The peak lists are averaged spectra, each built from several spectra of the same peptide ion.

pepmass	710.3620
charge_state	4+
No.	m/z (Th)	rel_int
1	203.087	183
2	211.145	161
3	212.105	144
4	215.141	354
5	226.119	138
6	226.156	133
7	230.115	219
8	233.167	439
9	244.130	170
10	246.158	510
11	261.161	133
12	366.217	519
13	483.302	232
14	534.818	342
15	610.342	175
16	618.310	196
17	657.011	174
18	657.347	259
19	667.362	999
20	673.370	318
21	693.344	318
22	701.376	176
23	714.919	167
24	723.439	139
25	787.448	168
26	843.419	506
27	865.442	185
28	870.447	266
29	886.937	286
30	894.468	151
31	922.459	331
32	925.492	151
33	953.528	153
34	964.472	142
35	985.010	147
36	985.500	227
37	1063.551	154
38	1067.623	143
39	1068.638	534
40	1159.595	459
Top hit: Q[-17.0265]KLGWHHPPFEIPKEIYHAWDAR
ID confidence: tentative
Identified fragments: y2 246.16, b7 870.45, y16+++ M+1 657.35, y16++ M+1 985.50, y5 618.31, y16+++ 657.01, y16++ 985.01

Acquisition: The material is from Escherichia coli. Ion dissociation was performed by HCD.